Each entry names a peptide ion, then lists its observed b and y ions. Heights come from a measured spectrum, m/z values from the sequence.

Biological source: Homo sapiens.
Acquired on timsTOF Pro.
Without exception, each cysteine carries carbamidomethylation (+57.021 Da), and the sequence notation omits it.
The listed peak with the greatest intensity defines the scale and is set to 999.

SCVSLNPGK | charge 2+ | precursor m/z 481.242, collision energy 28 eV
248.0699 [856] (b2) | 301.1870 [999] (y3) | 415.2299 [155] (y4) | 434.1704 [552] (b4) | 547.2545 [546] (b5) | 615.3461 [627] (y6) | 714.4145 [701] (y7)

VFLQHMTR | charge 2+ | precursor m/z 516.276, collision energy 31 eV
407.2071 [625] (y3) | 544.2661 [877] (y4) | 625.3456 [883] (b5) | 672.3246 [638] (y5) | 785.4087 [999] (y6) | 857.4338 [580] (b7) | 932.4771 [586] (y7)

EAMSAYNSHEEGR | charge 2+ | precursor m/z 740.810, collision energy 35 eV
361.1830 [999] (y3) | 419.1595 [205] (b4) | 490.2256 [590] (y4) | 627.2845 [810] (y5) | 653.2599 [802] (b6) | 714.3165 [488] (y6) | 828.3595 [858] (y7) | 991.3938 [370] (b9) | 991.4228 [574] (y8) | 1149.4919 [637] (y10)
1280.5325 [385] (y11) | 1351.5696 [393] (y12)

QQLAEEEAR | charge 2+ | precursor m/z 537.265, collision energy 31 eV
246.1561 [350] (y2) | 375.1987 [460] (y3) | 441.2456 [270] (b4) | 504.2412 [250] (y4) | 633.2839 [320] (y5) | 699.3308 [100] (b6) | 704.3210 [999] (y6) | 817.4050 [395] (y7) | 945.4636 [140] (y8)

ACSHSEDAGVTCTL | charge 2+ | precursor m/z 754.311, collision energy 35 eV
393.1802 [999] (y3) | 787.2675 [853] (b7) | 915.3261 [696] (b9) | 1014.3945 [326] (b10) | 1115.4423 [629] (b11)

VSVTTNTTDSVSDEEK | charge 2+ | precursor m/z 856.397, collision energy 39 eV
488.2715 [754] (b5) | 607.2570 [782] (y5) | 706.3254 [85] (y6) | 793.3574 [415] (y7) | 908.3843 [858] (y8) | 1009.4320 [622] (y9) | 1110.4797 [415] (y10) | 1224.5226 [85] (y11) | 1325.5703 [952] (y12) | 1426.6180 [999] (y13)

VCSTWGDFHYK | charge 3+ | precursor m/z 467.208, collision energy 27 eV
260.1064 [999] (b2) | 310.1761 [701] (y2) | 447.2350 [491] (y3) | 448.1860 [540] (b4) | 476.7192 [749] (y7^2) | 527.2430 [806] (y8^2) | 594.3035 [564] (y4) | 709.3304 [725] (y5) | 766.3519 [620] (y6) | 952.4312 [838] (y7)
1053.4789 [234] (y8)

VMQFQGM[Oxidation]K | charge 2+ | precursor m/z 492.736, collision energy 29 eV
351.1697 [309] (y3) | 479.2282 [339] (y4) | 626.2966 [279] (y5) | 754.3552 [999] (y6) | 885.3958 [336] (y7)

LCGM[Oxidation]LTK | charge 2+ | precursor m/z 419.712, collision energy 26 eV
274.1220 [713] (b2) | 331.1435 [651] (b3) | 361.2445 [798] (y3) | 478.1789 [697] (b4) | 565.3014 [953] (y5) | 725.3320 [999] (y6)

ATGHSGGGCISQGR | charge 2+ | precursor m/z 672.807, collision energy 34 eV
360.1990 [691] (y3) | 367.1725 [916] (b4) | 454.2045 [816] (b5) | 511.2260 [841] (b6) | 720.3458 [516] (y6) | 834.3887 [266] (y8) | 891.4102 [999] (y9) | 978.4421 [716] (y10) | 1273.5702 [416] (y13)